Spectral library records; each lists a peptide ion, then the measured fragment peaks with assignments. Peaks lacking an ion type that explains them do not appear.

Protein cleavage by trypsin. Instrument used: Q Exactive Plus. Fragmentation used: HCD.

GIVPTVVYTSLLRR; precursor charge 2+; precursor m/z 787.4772
- 112.086 (3) (imm. R-NH3)
- 136.075 (10) (imm. Y)
- 143.117 (14) (a2+)
- 171.111 (32) (b2+)
- 173.127 (3) (int TV-CO)
- 175.118 (24) (y1+)
- 181.096 (5) (int PT-H2O)
- 197.127 (2) (int VP)
- 199.106 (7) (int PT)
- 201.122 (4) (int TV)
- 270.179 (12) (b3+)
- 280.163 (7) (int VPT-H2O)
- 298.173 (8) (int VPT)
- 397.242 (6) (int VPTV)
- 504.305 (2) (y8++)
- 549.337 (3) (b6-H2O+)
- 553.835 (3) (y9++)
- 567.348 (3) (b6+)
- 627.398 (2) (y5-NH3+)
- 643.878 (5) (y11-H2O++)
- 644.369 (14) (y11-NH3++)
- 652.883 (100) (y11++)
- 693.910 (3) (y12-NH3++)
- 702.417 (19) (y12++)
- 728.442 (4) (y6-NH3+)
- 745.469 (3) (y6+)
- 778.467 (9) (parent-H2O++)
- 891.501 (9) (y7-NH3+)
- 908.526 (7) (y7+)
- 990.571 (8) (y8-NH3+)
- 1007.594 (8) (y8+)
- 1089.637 (4) (y9-NH3+)
- 1106.670 (2) (y9+)
- 1130.652 (7) (b11+)
- 1190.667 (3) (y10-NH3+)
- 1207.713 (3) (y10+)
- 1286.752 (2) (y11-H2O+)
- 1287.736 (14) (y11-NH3+)
- 1304.760 (20) (y11+)
- 1399.822 (6) (b13+)
Estimated probability: 0.99

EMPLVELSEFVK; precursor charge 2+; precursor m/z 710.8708
- 102.055 (7) (a1+)
- 104.052 (4) (imm. M)
- 120.080 (21) (imm. F)
- 129.101 (18) (y1-H2O+)
- 130.085 (13) (y1-NH3+)
- 147.112 (25) (y1+)
- 183.148 (100) (int PL-CO)
- 185.163 (7) (int LV-CO)
- 201.122 (7) (int LS)
- 211.142 (86) (int PL)
- 213.158 (4) (int LV)
- 215.137 (7) (int EL-CO)
- 217.080 (5) (int SE)
- 228.169 (3) (y2-H2O+)
- 229.116 (7) (int VE)
- 233.093 (54) (a2+)
- 243.078 (5) (b2-H2O+)
- 243.131 (4) (int EL)
- 246.179 (11) (y2+)
- 261.088 (16) (b2+)
- 310.210 (21) (int PLV)
- 340.130 (25) (b3-H2O+)
- 342.202 (4) (int LVE)
- 358.138 (3) (b3+)
- 364.147 (11) (int SEF)
- 393.247 (20) (y3+)
- 439.252 (22) (int PLVE)
- 453.213 (11) (b4-H2O+)
- 459.205 (4) (int ELSE)
- 463.214 (4) (int SEFV)
- 477.230 (3) (int LSEF)
- 522.290 (10) (y4+)
- 580.827 (34) (y10++)
- 609.320 (29) (y5+)
- 722.403 (33) (y6+)
- 833.434 (9) (y7-H2O+)
- 851.444 (67) (y7+)
- 950.512 (85) (y8+)
- 1063.595 (25) (y9+)
- 1160.648 (30) (y10+)
Estimated probability: 0.99

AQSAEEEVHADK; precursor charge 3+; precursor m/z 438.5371
- 101.071 (12) (imm. Q)
- 102.055 (55) (imm. E)
- 110.072 (45) (imm. H)
- 129.102 (87) (y1-H2O+)
- 130.086 (37) (y1-NH3+)
- 131.082 (100) (int SA-CO)
- 147.113 (69) (y1+)
- 159.076 (79) (int SA)
- 172.108 (8) (a2+)
- 173.092 (27) (int AE-CO)
- 183.076 (64) (b2-NH3+)
- 200.103 (58) (b2+)
- 201.087 (24) (int AE)
- 209.104 (18) (int HA)
- 235.621 (12) (y4++)
- 237.134 (12) (int VH)
- 241.081 (14) (int EE-H2O)
- 259.093 (16) (int EE)
- 262.140 (15) (y2+)
- 270.108 (12) (b3-NH3+)
- 285.156 (14) (y5++)
- 288.120 (11) (int SAE)
- 324.129 (19) (int HAD)
- 333.177 (39) (y3+)
- 366.175 (8) (int EVH)
- 388.133 (7) (int EEE)
- 452.223 (11) (y4-H2O+)
- 469.715 (35) (y8-H2O++)
- 470.234 (65) (y4+)
- 514.237 (14) (y9++)
- 569.306 (33) (y5+)
- 698.346 (28) (y6+)
- 827.386 (39) (y7+)
- 956.430 (34) (y8+)
Estimated probability: 0.99